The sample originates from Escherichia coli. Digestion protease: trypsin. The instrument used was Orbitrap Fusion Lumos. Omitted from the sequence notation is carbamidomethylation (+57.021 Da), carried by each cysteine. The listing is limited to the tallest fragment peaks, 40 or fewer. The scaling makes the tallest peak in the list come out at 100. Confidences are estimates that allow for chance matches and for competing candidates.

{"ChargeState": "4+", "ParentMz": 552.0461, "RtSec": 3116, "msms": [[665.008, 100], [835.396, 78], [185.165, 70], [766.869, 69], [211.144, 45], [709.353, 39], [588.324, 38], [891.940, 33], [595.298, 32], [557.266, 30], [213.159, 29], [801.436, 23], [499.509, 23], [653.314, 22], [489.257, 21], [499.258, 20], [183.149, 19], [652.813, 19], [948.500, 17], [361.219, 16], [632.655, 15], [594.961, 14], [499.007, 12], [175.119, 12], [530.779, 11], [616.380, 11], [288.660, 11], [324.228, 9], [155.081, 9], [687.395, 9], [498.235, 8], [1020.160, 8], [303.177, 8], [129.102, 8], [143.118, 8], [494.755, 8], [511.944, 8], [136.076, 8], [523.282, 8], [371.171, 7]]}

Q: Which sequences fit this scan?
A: IVPLIHDIDELRGGGGSDSVR
Probability correct: 0.99

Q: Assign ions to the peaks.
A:
* 175.119 = y1+
* 361.219 = y3+
* 530.779 = y11++
* 595.298 = y12++
* 652.813 = y13++
* 709.353 = y14++
* 766.869 = y15++
* 835.396 = y16++
* 557.266 = y16+++
* 891.940 = y17++
* 594.961 = y17+++
* 632.655 = y18+++
* 665.008 = y19+++
* 499.007 = y19++++
* 213.159 = b2+
* 185.165 = a2+
* 183.149 = internal PL-CO
* 211.144 = internal PL
* 324.228 = internal PLI
* 499.258 = y19++++ isotope
* 499.509 = y19++++ 2nd isotope
* 653.314 = y13++ isotope